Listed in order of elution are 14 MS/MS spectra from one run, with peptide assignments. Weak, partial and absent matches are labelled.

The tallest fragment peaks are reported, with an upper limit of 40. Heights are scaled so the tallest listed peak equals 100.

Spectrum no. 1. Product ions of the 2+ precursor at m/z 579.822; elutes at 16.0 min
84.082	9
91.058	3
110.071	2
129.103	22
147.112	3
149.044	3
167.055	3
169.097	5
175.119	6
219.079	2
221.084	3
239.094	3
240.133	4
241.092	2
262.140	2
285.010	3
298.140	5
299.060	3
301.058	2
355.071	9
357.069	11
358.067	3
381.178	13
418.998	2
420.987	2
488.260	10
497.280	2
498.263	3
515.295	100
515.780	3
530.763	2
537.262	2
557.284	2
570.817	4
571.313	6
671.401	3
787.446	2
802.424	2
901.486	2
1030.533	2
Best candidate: not identified

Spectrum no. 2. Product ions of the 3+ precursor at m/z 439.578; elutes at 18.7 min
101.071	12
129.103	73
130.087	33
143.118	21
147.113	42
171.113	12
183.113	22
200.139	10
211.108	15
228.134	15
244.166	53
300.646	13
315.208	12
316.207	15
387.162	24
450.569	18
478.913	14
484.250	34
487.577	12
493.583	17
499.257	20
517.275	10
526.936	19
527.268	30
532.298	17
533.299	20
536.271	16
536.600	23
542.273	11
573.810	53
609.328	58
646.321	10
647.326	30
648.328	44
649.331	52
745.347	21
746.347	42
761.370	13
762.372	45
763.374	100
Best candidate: VALSREDKEAAK
Conf.: 0.90
Modified residues: none
Elemental formula: C55H97N17O20
Bond coverage: 3 of 11
Fragment assignments:
101.071	12	n/a
129.103	73	y1-H2O
130.087	33	y1-NH3
143.118	21	a2
147.113	42	y1
171.113	12	b2
183.113	22	n/a
200.139	10	y2-H2O
211.108	15	n/a
228.134	15	n/a
244.166	53	n/a
300.646	13	n/a
315.208	12	n/a
316.207	15	n/a
387.162	24	n/a
450.569	18	n/a
478.913	14	n/a
484.250	34	n/a
487.577	12	n/a
493.583	17	n/a
499.257	20	n/a
517.275	10	n/a
526.936	19	n/a
527.268	30	n/a
532.298	17	n/a
533.299	20	n/a
536.271	16	n/a
536.600	23	n/a
542.273	11	n/a
573.810	53	y10^2+
609.328	58	y11^2+
646.321	10	n/a
647.326	30	n/a
648.328	44	n/a
649.331	52	n/a
745.347	21	n/a
746.347	42	n/a
761.370	13	n/a
762.372	45	n/a
763.374	100	n/a

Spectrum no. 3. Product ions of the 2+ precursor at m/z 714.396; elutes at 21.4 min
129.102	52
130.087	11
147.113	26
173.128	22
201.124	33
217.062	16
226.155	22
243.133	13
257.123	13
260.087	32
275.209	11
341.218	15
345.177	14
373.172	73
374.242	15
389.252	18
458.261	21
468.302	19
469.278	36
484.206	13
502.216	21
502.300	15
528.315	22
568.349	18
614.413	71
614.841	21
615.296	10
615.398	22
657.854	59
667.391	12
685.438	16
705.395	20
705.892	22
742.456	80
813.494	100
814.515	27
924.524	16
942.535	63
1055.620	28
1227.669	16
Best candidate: LSGDLEAGAPKNKK
Conf.: 0.99
Modified residues: none
Elemental formula: C61H106N18O21
Bond coverage: 10 of 13
Fragment assignments:
129.102	52	y1-H2O
130.087	11	y1-NH3
147.113	26	y1
173.128	22	a2
201.124	33	b2
217.062	16	n/a
226.155	22	PK internal
243.133	13	LE internal
257.123	13	n/a
260.087	32	SGD internal
275.209	11	y2
341.218	15	n/a
345.177	14	a4
373.172	73	b4
374.242	15	n/a
389.252	18	y3
458.261	21	n/a
468.302	19	n/a
469.278	36	n/a
484.206	13	n/a
502.216	21	n/a
502.300	15	n/a
528.315	22	y10^2+
568.349	18	n/a
614.413	71	n/a
614.841	21	n/a
615.296	10	b6
615.398	22	n/a
657.854	59	y13^2+
667.391	12	n/a
685.438	16	y6
705.395	20	p-H2O^2+
705.892	22	p-H2O^2+ isotope
742.456	80	y7
813.494	100	y8
814.515	27	n/a
924.524	16	y9-H2O
942.535	63	y9
1055.620	28	y10
1227.669	16	y12

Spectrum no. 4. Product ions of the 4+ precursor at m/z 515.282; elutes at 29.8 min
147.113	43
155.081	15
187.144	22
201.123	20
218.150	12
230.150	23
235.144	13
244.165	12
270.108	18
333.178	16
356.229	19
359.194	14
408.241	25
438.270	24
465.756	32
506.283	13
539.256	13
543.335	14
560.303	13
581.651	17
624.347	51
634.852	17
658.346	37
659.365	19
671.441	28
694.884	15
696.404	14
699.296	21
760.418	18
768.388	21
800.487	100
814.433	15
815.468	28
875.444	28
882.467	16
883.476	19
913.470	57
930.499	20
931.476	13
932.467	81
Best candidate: QTAQQIVSHVQNKGTPPPK
Conf.: 0.90
Modified residues: none
Elemental formula: C89H148N28O28
Bond coverage: 5 of 18
Fragment assignments:
147.113	43	y1
155.081	15	n/a
187.144	22	n/a
201.123	20	n/a
218.150	12	n/a
230.150	23	n/a
235.144	13	n/a
244.165	12	y2
270.108	18	n/a
333.178	16	n/a
356.229	19	n/a
359.194	14	n/a
408.241	25	n/a
438.270	24	y4
465.756	32	n/a
506.283	13	n/a
539.256	13	b5-H2O
543.335	14	n/a
560.303	13	n/a
581.651	17	n/a
624.347	51	n/a
634.852	17	n/a
658.346	37	n/a
659.365	19	n/a
671.441	28	n/a
694.884	15	y13^2+
696.404	14	n/a
699.296	21	n/a
760.418	18	n/a
768.388	21	n/a
800.487	100	n/a
814.433	15	n/a
815.468	28	y15^2+
875.444	28	n/a
882.467	16	n/a
883.476	19	n/a
913.470	57	n/a
930.499	20	n/a
931.476	13	n/a
932.467	81	n/a

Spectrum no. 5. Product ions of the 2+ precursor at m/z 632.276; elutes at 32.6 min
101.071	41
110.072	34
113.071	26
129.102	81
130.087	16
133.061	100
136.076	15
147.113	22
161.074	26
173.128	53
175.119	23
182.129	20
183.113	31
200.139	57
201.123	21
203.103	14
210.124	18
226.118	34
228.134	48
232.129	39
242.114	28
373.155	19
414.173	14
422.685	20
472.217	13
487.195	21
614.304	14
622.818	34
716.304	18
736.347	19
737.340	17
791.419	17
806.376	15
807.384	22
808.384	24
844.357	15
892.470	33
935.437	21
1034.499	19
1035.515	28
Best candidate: GMPQM[Oxidation]NTQQVN
Conf.: 0.80
Runners-up: GM[Oxidation]PQMNTQQVN (0.10)
Fragment assignments for the leading candidate:
101.071	41	imm(Q)
110.072	34	n/a
113.071	26	n/a
129.102	81	n/a
130.087	16	n/a
133.061	100	y1
136.076	15	n/a
147.113	22	n/a
161.074	26	a2
173.128	53	n/a
175.119	23	n/a
182.129	20	n/a
183.113	31	n/a
200.139	57	n/a
201.123	21	n/a
203.103	14	n/a
210.124	18	n/a
226.118	34	n/a
228.134	48	n/a
232.129	39	y2
242.114	28	n/a
373.155	19	n/a
414.173	14	b4
422.685	20	n/a
472.217	13	n/a
487.195	21	n/a
614.304	14	n/a
622.818	34	n/a
716.304	18	n/a
736.347	19	n/a
737.340	17	n/a
791.419	17	n/a
806.376	15	n/a
807.384	22	n/a
808.384	24	n/a
844.357	15	n/a
892.470	33	n/a
935.437	21	n/a
1034.499	19	n/a
1035.515	28	n/a

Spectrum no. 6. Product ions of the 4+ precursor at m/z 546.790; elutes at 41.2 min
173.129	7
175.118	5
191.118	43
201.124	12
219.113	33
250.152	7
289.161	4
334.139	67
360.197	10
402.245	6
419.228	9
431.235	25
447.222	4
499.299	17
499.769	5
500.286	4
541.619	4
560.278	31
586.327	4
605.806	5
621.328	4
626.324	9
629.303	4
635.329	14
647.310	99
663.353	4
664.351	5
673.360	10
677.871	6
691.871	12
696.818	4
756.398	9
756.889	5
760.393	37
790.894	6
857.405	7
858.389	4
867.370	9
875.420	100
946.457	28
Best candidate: REIGTGRVEPSSLESSPGLGR
Conf.: 0.90
Modified residues: none
Elemental formula: C90H154N30O33
Bond coverage: 8 of 20
Fragment assignments:
173.129	7	n/a
175.118	5	y1
191.118	43	b3-H2O^2+
201.124	12	n/a
219.113	33	n/a
250.152	7	y5^2+
289.161	4	n/a
334.139	67	n/a
360.197	10	n/a
402.245	6	y4
419.228	9	n/a
431.235	25	n/a
447.222	4	n/a
499.299	17	y5
499.769	5	b9^2+
500.286	4	n/a
541.619	4	n/a
560.278	31	n/a
586.327	4	y6
605.806	5	n/a
621.328	4	n/a
626.324	9	b12-H2O^2+
629.303	4	n/a
635.329	14	b12^2+
647.310	99	n/a
663.353	4	n/a
664.351	5	n/a
673.360	10	y7
677.871	6	n/a
691.871	12	b13^2+
696.818	4	n/a
756.398	9	b14^2+
756.889	5	n/a
760.393	37	n/a
790.894	6	n/a
857.405	7	n/a
858.389	4	n/a
867.370	9	n/a
875.420	100	n/a
946.457	28	n/a

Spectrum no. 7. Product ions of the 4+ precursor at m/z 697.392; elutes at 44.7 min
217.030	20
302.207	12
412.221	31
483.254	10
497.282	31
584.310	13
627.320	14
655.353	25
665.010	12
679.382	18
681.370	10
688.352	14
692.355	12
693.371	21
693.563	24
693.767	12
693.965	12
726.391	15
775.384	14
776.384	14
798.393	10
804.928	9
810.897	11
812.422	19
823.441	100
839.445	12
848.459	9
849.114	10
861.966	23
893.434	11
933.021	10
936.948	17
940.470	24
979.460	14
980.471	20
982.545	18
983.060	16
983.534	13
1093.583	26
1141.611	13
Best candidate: KLPGSAAVVGVTRKPMSANVPAASPAPGR
Conf.: 0.90
Modified residues: none
Elemental formula: C121H208N38O35S
Bond coverage: 7 of 28
Fragment assignments:
217.030	20	n/a
302.207	12	n/a
412.221	31	y9^2+
483.254	10	PGSAAV internal
497.282	31	y5
584.310	13	y6
627.320	14	n/a
655.353	25	y7
665.010	12	n/a
679.382	18	n/a
681.370	10	n/a
688.352	14	n/a
692.355	12	n/a
693.371	21	n/a
693.563	24	n/a
693.767	12	n/a
693.965	12	n/a
726.391	15	y8
775.384	14	n/a
776.384	14	n/a
798.393	10	n/a
804.928	9	n/a
810.897	11	n/a
812.422	19	n/a
823.441	100	y9
839.445	12	n/a
848.459	9	n/a
849.114	10	y27^3+
861.966	23	n/a
893.434	11	n/a
933.021	10	b19^2+
936.948	17	n/a
940.470	24	n/a
979.460	14	n/a
980.471	20	n/a
982.545	18	b20^2+
983.060	16	n/a
983.534	13	n/a
1093.583	26	n/a
1141.611	13	n/a

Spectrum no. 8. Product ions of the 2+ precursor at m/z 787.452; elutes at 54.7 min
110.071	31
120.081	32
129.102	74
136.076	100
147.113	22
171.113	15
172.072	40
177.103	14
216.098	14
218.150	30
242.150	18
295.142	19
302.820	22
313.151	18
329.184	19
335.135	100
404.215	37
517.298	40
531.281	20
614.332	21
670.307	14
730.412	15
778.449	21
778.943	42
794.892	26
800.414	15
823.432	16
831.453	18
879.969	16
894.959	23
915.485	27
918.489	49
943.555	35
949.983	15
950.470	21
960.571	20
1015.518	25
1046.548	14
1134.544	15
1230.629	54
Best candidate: APGFLQPPPLRQPR
Conf.: 0.60
Runners-up: none of these (0.40)
Fragment assignments:
110.071	31	n/a
120.081	32	imm(F)
129.102	74	n/a
136.076	100	n/a
147.113	22	n/a
171.113	15	n/a
172.072	40	n/a
177.103	14	n/a
216.098	14	n/a
218.150	30	n/a
242.150	18	n/a
295.142	19	n/a
302.820	22	n/a
313.151	18	n/a
329.184	19	n/a
335.135	100	n/a
404.215	37	n/a
517.298	40	n/a
531.281	20	n/a
614.332	21	b6
670.307	14	n/a
730.412	15	n/a
778.449	21	p-H2O^2+
778.943	42	p-NH3^2+
794.892	26	n/a
800.414	15	n/a
823.432	16	n/a
831.453	18	n/a
879.969	16	n/a
894.959	23	n/a
915.485	27	n/a
918.489	49	n/a
943.555	35	y8-NH3
949.983	15	n/a
950.470	21	n/a
960.571	20	y8
1015.518	25	n/a
1046.548	14	n/a
1134.544	15	n/a
1230.629	54	n/a

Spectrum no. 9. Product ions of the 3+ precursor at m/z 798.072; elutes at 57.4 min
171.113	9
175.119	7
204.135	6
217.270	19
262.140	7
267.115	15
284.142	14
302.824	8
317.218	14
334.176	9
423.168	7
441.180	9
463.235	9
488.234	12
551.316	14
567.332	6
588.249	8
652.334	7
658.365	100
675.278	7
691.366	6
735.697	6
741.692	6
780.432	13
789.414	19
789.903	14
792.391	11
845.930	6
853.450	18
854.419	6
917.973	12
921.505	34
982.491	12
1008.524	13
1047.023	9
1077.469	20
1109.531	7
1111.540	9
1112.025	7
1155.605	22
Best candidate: GLEEEEKFDPNQRYLNLAAR
Conf.: 0.90
Modified residues: none
Elemental formula: C104H162N30O35
Bond coverage: 8 of 19
Fragment assignments:
171.113	9	b2
175.119	7	y1
204.135	6	n/a
217.270	19	n/a
262.140	7	n/a
267.115	15	n/a
284.142	14	n/a
302.824	8	n/a
317.218	14	n/a
334.176	9	n/a
423.168	7	n/a
441.180	9	n/a
463.235	9	n/a
488.234	12	n/a
551.316	14	n/a
567.332	6	n/a
588.249	8	n/a
652.334	7	n/a
658.365	100	y11^2+
675.278	7	n/a
691.366	6	n/a
735.697	6	n/a
741.692	6	n/a
780.432	13	n/a
789.414	19	y13^2+
789.903	14	n/a
792.391	11	p-NH3^3+
845.930	6	n/a
853.450	18	y14^2+
854.419	6	n/a
917.973	12	y15^2+
921.505	34	n/a
982.491	12	y16^2+
1008.524	13	n/a
1047.023	9	y17^2+
1077.469	20	b9
1109.531	7	b19^2+
1111.540	9	y18^2+
1112.025	7	n/a
1155.605	22	n/a

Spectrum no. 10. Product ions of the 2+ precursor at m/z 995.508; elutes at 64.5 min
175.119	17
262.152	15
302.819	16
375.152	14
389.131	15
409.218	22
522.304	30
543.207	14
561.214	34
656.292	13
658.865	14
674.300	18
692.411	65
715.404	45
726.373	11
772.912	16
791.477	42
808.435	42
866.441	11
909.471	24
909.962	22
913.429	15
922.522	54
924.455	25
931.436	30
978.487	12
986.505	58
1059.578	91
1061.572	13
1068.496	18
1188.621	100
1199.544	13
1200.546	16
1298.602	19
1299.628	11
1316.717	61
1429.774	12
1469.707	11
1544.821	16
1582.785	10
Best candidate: ATSDADLKEHMVGIIFSR
Conf.: 0.99
Modified residues: none
Elemental formula: C86H140N24O28S
Bond coverage: 14 of 17
Fragment assignments:
175.119	17	y1
262.152	15	y2
302.819	16	n/a
375.152	14	b4
389.131	15	SDAD internal
409.218	22	y3
522.304	30	y4
543.207	14	b6-H2O
561.214	34	b6
656.292	13	b7-H2O
658.865	14	y11^2+
674.300	18	b7
692.411	65	y6
715.404	45	y12^2+
726.373	11	n/a
772.912	16	y13^2+
791.477	42	y7
808.435	42	y14^2+
866.441	11	n/a
909.471	24	y16^2+
909.962	22	n/a
913.429	15	b9-H2O
922.522	54	y8
924.455	25	n/a
931.436	30	b9
978.487	12	n/a
986.505	58	p-H2O^2+
1059.578	91	y9
1061.572	13	n/a
1068.496	18	b10
1188.621	100	y10
1199.544	13	b11
1200.546	16	b11 isotope
1298.602	19	b12
1299.628	11	n/a
1316.717	61	y11
1429.774	12	n/a
1469.707	11	n/a
1544.821	16	y13
1582.785	10	n/a

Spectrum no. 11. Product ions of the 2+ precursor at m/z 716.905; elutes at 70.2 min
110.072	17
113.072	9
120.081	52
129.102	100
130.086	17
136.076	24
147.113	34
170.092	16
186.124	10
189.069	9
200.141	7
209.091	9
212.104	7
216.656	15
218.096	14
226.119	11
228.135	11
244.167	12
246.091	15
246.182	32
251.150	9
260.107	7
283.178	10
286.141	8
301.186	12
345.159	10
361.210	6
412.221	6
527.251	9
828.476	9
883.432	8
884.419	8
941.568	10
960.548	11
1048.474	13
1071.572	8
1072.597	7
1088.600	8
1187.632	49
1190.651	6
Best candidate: VQRLLSMLMDVK
Conf.: 0.99
Modified residues: none
Elemental formula: C62H113N17O17S2
Bond coverage: 6 of 11
Fragment assignments:
110.072	17	n/a
113.072	9	n/a
120.081	52	n/a
129.102	100	y1-H2O
130.086	17	y1-NH3
136.076	24	n/a
147.113	34	y1
170.092	16	n/a
186.124	10	n/a
189.069	9	n/a
200.141	7	a2
209.091	9	n/a
212.104	7	n/a
216.656	15	n/a
218.096	14	n/a
226.119	11	n/a
228.135	11	b2
244.167	12	n/a
246.091	15	n/a
246.182	32	y2
251.150	9	n/a
260.107	7	n/a
283.178	10	n/a
286.141	8	n/a
301.186	12	n/a
345.159	10	n/a
361.210	6	y3
412.221	6	n/a
527.251	9	n/a
828.476	9	b7
883.432	8	n/a
884.419	8	n/a
941.568	10	b8
960.548	11	n/a
1048.474	13	n/a
1071.572	8	n/a
1072.597	7	b9
1088.600	8	n/a
1187.632	49	b10
1190.651	6	n/a

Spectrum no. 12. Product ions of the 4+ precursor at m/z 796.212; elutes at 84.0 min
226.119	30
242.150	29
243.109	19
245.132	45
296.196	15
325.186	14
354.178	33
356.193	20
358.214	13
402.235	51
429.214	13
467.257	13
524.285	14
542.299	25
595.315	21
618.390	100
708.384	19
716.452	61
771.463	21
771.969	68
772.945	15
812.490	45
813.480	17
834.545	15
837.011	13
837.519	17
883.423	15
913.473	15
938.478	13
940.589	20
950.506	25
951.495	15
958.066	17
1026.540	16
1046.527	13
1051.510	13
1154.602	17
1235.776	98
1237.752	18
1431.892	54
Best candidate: IMLTTPQQIQLNQLQPVPVVKPTVLPGTK
Conf.: 0.90
Modified residues: none
Elemental formula: C145H249N37O40S
Bond coverage: 11 of 28
Fragment assignments:
226.119	30	PQ internal
242.150	29	QI internal
243.109	19	NQ internal
245.132	45	b2
296.196	15	VPV internal
325.186	14	QPV internal
354.178	33	PQQ internal
356.193	20	QLN internal
358.214	13	b3
402.235	51	y4
429.214	13	n/a
467.257	13	PQQI internal
524.285	14	n/a
542.299	25	b5-H2O
595.315	21	n/a
618.390	100	y12^2+
708.384	19	n/a
716.452	61	y14^2+
771.463	21	y15-H2O^2+
771.969	68	y15-NH3^2+
772.945	15	n/a
812.490	45	y8
813.480	17	n/a
834.545	15	n/a
837.011	13	y16^2+
837.519	17	y16^2+ isotope
883.423	15	n/a
913.473	15	b8
938.478	13	n/a
940.589	20	y9
950.506	25	n/a
951.495	15	n/a
958.066	17	y18^2+
1026.540	16	n/a
1046.527	13	n/a
1051.510	13	n/a
1154.602	17	b10
1235.776	98	y12
1237.752	18	n/a
1431.892	54	y14

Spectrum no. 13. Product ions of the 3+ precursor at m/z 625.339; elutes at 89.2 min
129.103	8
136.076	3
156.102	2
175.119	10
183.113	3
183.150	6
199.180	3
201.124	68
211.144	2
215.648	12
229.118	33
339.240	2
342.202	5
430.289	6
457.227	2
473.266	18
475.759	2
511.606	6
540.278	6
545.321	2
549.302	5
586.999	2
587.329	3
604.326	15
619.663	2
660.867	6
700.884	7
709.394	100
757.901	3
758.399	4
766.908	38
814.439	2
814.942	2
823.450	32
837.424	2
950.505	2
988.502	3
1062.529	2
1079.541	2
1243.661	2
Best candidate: DLLDPIKELYEDVRR
Conf.: 0.99
Modified residues: none
Elemental formula: C83H136N22O27
Bond coverage: 12 of 14
Fragment assignments:
129.103	8	n/a
136.076	3	imm(Y)
156.102	2	n/a
175.119	10	y1
183.113	3	n/a
183.150	6	PI-CO internal
199.180	3	n/a
201.124	68	a2
211.144	2	PI internal
215.648	12	y3^2+
229.118	33	b2
339.240	2	PIK internal
342.202	5	b3
430.289	6	y3
457.227	2	b4
473.266	18	n/a
475.759	2	y7^2+
511.606	6	y12^3+
540.278	6	y8^2+
545.321	2	y4
549.302	5	y13^3+
586.999	2	y14^3+
587.329	3	y14^3+ isotope
604.326	15	y9^2+
619.663	2	p-NH3^3+
660.867	6	y10^2+
700.884	7	y11-NH3^2+
709.394	100	y11^2+
757.901	3	y12-H2O^2+
758.399	4	y12-NH3^2+
766.908	38	y12^2+
814.439	2	y13-H2O^2+
814.942	2	y13-NH3^2+
823.450	32	y13^2+
837.424	2	y6
950.505	2	y7
988.502	3	n/a
1062.529	2	y8-NH3
1079.541	2	y8
1243.661	2	n/a

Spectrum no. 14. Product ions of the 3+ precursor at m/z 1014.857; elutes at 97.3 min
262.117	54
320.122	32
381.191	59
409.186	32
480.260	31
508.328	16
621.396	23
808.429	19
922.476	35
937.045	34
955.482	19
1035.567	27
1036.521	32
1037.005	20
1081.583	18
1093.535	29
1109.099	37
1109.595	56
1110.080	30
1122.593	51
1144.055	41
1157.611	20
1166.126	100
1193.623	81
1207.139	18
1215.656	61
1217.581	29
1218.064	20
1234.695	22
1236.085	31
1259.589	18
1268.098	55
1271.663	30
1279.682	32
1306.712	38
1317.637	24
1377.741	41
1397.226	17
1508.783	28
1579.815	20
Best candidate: YSSFQVNGGDDIRQIQSLENGILFLTK
Conf.: 0.90
Modified residues: none
Elemental formula: C135H212N36O44
Bond coverage: 7 of 26
Fragment assignments:
262.117	54	n/a
320.122	32	b3-H2O
381.191	59	n/a
409.186	32	n/a
480.260	31	n/a
508.328	16	n/a
621.396	23	y5
808.429	19	n/a
922.476	35	n/a
937.045	34	y16^2+
955.482	19	n/a
1035.567	27	n/a
1036.521	32	n/a
1037.005	20	n/a
1081.583	18	n/a
1093.535	29	n/a
1109.099	37	y20^2+
1109.595	56	y20^2+ isotope
1110.080	30	n/a
1122.593	51	n/a
1144.055	41	n/a
1157.611	20	y21-NH3^2+
1166.126	100	y21^2+
1193.623	81	n/a
1207.139	18	y22-NH3^2+
1215.656	61	y22^2+
1217.581	29	n/a
1218.064	20	n/a
1234.695	22	y11
1236.085	31	n/a
1259.589	18	n/a
1268.098	55	n/a
1271.663	30	n/a
1279.682	32	y23^2+
1306.712	38	n/a
1317.637	24	n/a
1377.741	41	n/a
1397.226	17	n/a
1508.783	28	n/a
1579.815	20	n/a
Likely interfering peptide: GFGFVTM[Oxidation]TNYEEAAMAIASLNGYRLGDK (3+), giving b3 262.12, b4 409.19, y7 808.43, y8 922.48, y10 1122.59, y11 1193.62, y12 1306.71, y13 1377.74, y14 1508.78

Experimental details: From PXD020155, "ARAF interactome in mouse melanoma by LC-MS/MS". In terms of species, the sample is from Mus musculus. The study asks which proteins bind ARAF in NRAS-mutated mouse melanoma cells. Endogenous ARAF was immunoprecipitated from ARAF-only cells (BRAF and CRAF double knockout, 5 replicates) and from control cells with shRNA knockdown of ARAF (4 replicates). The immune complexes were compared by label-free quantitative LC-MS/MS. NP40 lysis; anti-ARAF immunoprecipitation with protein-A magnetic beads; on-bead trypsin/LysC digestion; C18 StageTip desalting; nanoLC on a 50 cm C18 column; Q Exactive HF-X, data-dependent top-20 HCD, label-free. Digestion was done with trypsin. Spectra from Q Exactive HF-X, fragmentation method HCD.